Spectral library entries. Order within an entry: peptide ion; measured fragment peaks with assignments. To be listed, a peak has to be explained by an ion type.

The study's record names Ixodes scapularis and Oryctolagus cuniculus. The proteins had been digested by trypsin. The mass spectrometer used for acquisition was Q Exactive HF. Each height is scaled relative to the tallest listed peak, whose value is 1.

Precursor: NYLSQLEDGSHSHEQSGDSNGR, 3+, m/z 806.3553
175.120=0.04 (y1)
201.125=0.04 (internal LS)
216.100=0.09 (internal SQ)
250.120=1.00 (a2)
261.089=0.06 (b2-NH3)
278.116=0.53 (b2)
311.174=0.04 (internal LSQ-H2O)
329.187=0.06 (internal LSQ)
346.181=0.07 (y3)
373.190=0.13 (b3-H2O)
374.174=0.11 (b3-NH3)
391.200=0.58 (b3)
433.218=0.52 (y4)
460.221=0.04 (b4-H2O)
461.208=0.04 (b4-NH3)
478.233=0.06 (b4)
548.243=0.03 (y5)
587.250=0.05 (y11(2+))
605.268=0.11 (y6)
655.780=0.07 (y12(2+))
692.300=0.23 (y7)
718.803=0.05 (y14-H2O(2+))
727.809=0.30 (y14(2+))
785.322=0.16 (y15(2+))
802.344=0.04 (y8-H2O)
803.336=0.08 (y8-NH3)
820.358=0.16 (y8)
840.839=0.12 (y16-H2O(2+))
849.846=0.20 (y16(2+))
854.370=0.04 (b15-H2O(2+))
897.383=0.05 (y17-H2O(2+))
906.388=0.31 (y17(2+))
931.395=0.03 (y9-H2O)
949.404=0.22 (y9)
961.412=0.05 (y18-H2O(2+))
961.907=0.16 (y18-NH3(2+))
970.419=0.04 (y18(2+))
970.922=0.06 (y18(2+) isotope)
1004.932=0.10 (y19-H2O(2+))
1005.427=0.15 (y19-NH3(2+))
1013.935=0.53 (y19(2+))
1061.469=0.08 (y20-H2O(2+))
1070.478=0.31 (y20(2+))
1086.462=0.22 (y10)
1173.499=0.24 (y11)
1310.561=0.05 (y12)
1454.610=0.09 (y14)
How sure: near certain

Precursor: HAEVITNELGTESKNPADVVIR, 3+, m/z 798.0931
175.120=0.16 (y1)
181.110=0.20 (a2)
209.105=0.70 (b2)
216.101=0.04 (internal TN)
216.136=0.11 (internal SK)
244.094=0.04 (internal NE)
288.205=0.06 (y2)
300.157=0.04 (internal AEV)
320.137=0.30 (b3-H2O)
338.148=0.19 (b3)
345.143=0.05 (internal TNE)
383.195=0.05 (internal PADV)
385.236=0.03 (y7(2+))
387.273=0.09 (y3)
409.222=0.06 (a4)
437.217=0.27 (b4)
447.722=0.06 (b8(2+))
458.228=0.04 (internal ITNE)
486.344=0.54 (y4)
549.821=0.05 (y10(2+))
550.303=0.26 (b5)
601.371=0.08 (y5)
651.353=0.07 (b6)
672.410=0.05 (y6)
693.383=0.04 (y13(2+))
693.879=0.04 (y13(2+) isotope)
749.922=0.08 (y14(2+))
765.395=0.10 (b7)
769.463=1.00 (y7)
792.091=0.09 (precursor-H2O(3+))
803.901=0.04 (b15-NH3(2+))
812.408=0.06 (b15(2+))
866.476=0.06 (y8-NH3)
871.462=0.04 (y16(2+))
876.426=0.04 (b8-H2O)
883.507=0.65 (y8)
894.439=0.32 (b8)
921.988=0.11 (y17(2+))
953.967=0.03 (b18(2+))
954.470=0.05 (b18(2+) isotope)
978.533=0.13 (y18(2+))
1007.523=0.14 (b9)
1011.604=0.14 (y9)
1028.070=0.12 (y19(2+))
1064.547=0.08 (b10)
1083.589=0.05 (y20-H2O(2+))
1084.079=0.07 (y20-NH3(2+))
1092.590=0.25 (y20(2+))
1098.637=0.24 (y10)
1128.105=0.13 (y21(2+))
1147.582=0.04 (b11-H2O)
1165.598=0.04 (b11)
1227.679=0.12 (y11)
1276.633=0.05 (b12-H2O)
1294.635=0.07 (b12)
1328.726=0.07 (y12)
1381.669=0.06 (b13)
1385.750=0.27 (y13)
1498.832=0.07 (y14)
How sure: near certain

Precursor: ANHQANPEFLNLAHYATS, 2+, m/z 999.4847
200.104=0.18 (internal QA)
209.105=0.19 (internal AH)
227.104=0.19 (internal PE)
266.127=0.46 (internal HQ)
301.132=0.40 (internal HY)
305.138=0.67 (b3-H2O)
306.119=0.28 (b3-NH3)
323.148=0.77 (b3)
372.168=0.28 (internal AHY)
434.180=0.35 (b4-NH3)
451.208=0.90 (b4)
505.220=0.28 (b5-NH3)
522.246=0.63 (b5)
578.262=0.61 (y5)
619.261=0.50 (b6-NH3)
636.289=1.00 (b6)
649.299=0.24 (y6)
779.394=0.16 (b14(2+))
862.384=0.14 (b8)
876.430=0.18 (y8)
896.430=0.16 (b16(2+))
1009.450=0.23 (b9)
1122.538=0.23 (b10)
1136.583=0.15 (y10)
1349.656=0.18 (b12)
1362.677=0.70 (y12)
1403.689=0.25 (b13-NH3)
1420.708=0.38 (b13)
1476.710=0.21 (y13)
1547.761=0.33 (y14)
How sure: near certain